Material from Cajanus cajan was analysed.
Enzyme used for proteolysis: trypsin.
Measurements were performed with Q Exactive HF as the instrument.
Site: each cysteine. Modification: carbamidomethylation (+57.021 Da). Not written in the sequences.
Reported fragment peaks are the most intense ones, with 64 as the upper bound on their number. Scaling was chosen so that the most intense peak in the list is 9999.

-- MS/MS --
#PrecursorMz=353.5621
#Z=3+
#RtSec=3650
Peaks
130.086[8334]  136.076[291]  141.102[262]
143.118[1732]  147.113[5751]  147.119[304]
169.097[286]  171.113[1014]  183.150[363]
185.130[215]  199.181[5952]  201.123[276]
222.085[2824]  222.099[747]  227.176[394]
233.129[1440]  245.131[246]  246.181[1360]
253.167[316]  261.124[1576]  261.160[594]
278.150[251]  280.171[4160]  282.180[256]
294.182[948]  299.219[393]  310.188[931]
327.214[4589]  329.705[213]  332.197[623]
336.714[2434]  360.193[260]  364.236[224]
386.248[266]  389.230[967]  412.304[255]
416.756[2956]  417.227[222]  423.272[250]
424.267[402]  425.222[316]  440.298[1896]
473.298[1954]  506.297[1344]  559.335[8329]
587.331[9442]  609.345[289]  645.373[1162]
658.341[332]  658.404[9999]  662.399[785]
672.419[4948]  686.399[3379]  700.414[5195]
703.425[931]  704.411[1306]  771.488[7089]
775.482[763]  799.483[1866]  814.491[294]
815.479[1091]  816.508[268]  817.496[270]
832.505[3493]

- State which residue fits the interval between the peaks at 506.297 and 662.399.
  A residue mass of 156.101, that of arginine (R), matches the observed gap of 156.102.

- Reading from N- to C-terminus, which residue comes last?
  Lysine, K.

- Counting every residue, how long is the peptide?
  Number of residues: 9.

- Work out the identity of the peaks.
    147.113 y(1)+
  246.181 y(2)+
  506.297 y(4)+
  662.399 y(5)+
  775.482 y(6)+
  832.505 y(7)+
  416.756 y(7)++
  473.298 y(8)++
  227.176 b(2)+
  130.086 y(1)-NH3+
  645.373 y(5)-NH3+
  815.479 y(7)-NH3+
  199.181 a(2)+
  327.214 GLR internal
  360.193 PYV internal
  417.227 RPY internal
  424.267 GLRP internal
  440.298 LGLR internal
  136.076 Imm-Y

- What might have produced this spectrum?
  LLGLRPYVK
Estimated confidence: confident

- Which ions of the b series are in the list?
  b2.

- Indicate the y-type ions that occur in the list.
  y1, y2, y4, y5, y6, y7 and y8.